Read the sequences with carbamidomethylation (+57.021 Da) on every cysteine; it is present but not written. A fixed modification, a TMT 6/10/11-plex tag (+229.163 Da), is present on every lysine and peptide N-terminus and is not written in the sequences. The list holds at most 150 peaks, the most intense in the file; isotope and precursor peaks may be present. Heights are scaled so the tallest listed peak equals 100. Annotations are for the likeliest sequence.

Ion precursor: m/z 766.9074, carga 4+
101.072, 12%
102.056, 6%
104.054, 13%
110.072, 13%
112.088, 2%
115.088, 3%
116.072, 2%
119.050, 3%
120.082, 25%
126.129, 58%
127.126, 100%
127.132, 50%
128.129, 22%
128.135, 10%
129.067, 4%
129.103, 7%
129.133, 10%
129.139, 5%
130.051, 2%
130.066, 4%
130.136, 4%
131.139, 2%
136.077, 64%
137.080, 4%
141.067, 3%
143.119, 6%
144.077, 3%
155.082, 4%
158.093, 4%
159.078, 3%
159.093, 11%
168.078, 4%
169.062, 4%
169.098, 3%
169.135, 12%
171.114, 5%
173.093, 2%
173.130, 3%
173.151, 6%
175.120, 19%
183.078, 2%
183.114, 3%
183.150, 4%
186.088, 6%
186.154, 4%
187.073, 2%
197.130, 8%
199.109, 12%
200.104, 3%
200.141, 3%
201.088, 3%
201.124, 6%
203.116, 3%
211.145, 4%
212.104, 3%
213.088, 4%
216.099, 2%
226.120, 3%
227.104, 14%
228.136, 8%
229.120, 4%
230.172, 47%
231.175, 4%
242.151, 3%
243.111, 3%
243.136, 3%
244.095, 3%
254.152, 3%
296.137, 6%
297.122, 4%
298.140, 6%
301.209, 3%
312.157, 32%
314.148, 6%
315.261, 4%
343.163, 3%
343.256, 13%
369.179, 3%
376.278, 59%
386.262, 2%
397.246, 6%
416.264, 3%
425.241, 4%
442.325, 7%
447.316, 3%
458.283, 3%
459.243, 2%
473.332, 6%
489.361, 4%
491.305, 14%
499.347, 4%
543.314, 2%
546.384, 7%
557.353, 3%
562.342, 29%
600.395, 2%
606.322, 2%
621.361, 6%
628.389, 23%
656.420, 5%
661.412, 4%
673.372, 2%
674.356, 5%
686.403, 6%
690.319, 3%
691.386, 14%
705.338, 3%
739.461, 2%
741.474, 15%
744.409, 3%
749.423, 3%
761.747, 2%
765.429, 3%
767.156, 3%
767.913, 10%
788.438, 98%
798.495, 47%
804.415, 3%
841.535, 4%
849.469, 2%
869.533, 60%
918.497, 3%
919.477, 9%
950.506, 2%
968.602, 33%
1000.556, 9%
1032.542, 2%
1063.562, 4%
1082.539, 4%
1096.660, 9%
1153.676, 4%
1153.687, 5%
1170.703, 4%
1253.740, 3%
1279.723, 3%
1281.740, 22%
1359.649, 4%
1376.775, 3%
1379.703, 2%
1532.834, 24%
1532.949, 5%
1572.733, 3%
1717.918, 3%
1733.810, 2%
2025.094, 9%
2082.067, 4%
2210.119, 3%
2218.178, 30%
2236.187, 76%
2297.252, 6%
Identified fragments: 376.28 [y1]; 491.31 [y2]; 562.34 [y3]; 691.39 [y4]; 788.44 [y5]; 919.48 [y6]; 1082.54 [y7]; 1359.65 [y10]; 343.26 [b1]; 442.33 [b2]; 499.35 [b3]; 628.39 [b4]; 741.47 [b5]; 798.50 [b6]; 869.53 [b7]; 968.60 [b8]; 1096.66 [b9]; 1153.68 [b10]; 1281.74 [b11]; 673.37 [y4-H2O]; 674.36 [y4-NH3]; 315.26 [a1]; 600.40 [a4]; 841.54 [a7]; 1253.74 [a11]; 129.07 [internal-GA]; 143.12 [internal-LG-CO]; 158.09 [internal-QG-CO]; 159.08 [internal-GE-CO]; 169.06 [internal-GE-H2O]; 169.14 [internal-PV-CO]; 171.11 [internal-LG]; 173.09 [internal-EA-CO]; 183.08 [internal-EA-H2O]; 186.09 [internal-QG]; 187.07 [internal-GE]; 197.13 [internal-PV]; 199.11 [internal-PE-CO]; 200.14 [internal-VQ-CO]; 201.09 [internal-EA]; 201.12 [internal-DI-CO]; 226.12 [internal-QP]; 227.10 [internal-PE]; 228.14 [internal-VQ]; 229.12 [internal-DI]; 242.15 [internal-LGA]; 243.14 [internal-EL]; 298.14 [internal-PEA]; 312.16 [internal-PVD]; 314.15 [internal-QGQ]; 343.16 [internal-DIGG]; 425.24 [internal-PVDI]; 101.07 [imm Q]; 102.06 [imm E]; 104.05 [imm M]; 136.08 [imm Y]; 230.17 [cleaved tag]; 126.13 [reporter ion]; 127.13 [reporter ion]; 127.13 [reporter ion]; 128.13 [reporter ion]; 128.14 [reporter ion]; 129.13 [reporter ion]; 129.14 [reporter ion]; 130.14 [reporter ion]; 131.14 [reporter ion]; 137.08 [imm Y isotope]; 231.18 [cleaved tag isotope]
Assignment: IVGELGAVQGQPVDIGGYYMPEADK (0.99)
Formula: C132[13C]8H220N30[15N]2O42S; Calculated mass: 3063.5993 Da; Share of listed intensity explained: 69%; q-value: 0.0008; Protein: Isocitrate dehydrogenase [NADP] (icd2, Q0JZW1); Protein positions: 701-725; Observed mass: 3063.600 Da; Stretches of unproven order: P12-I15, G16-Y18

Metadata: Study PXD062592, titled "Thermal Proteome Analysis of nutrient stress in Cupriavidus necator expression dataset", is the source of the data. Species of origin: Cupriavidus necator H16. The sample: strain: H16; material: cells. Digestion enzyme: trypsin. Note that the instrument was Q Exactive. Fragment m/z values are singly charged equivalents where a charge could be assigned, and as recorded otherwise.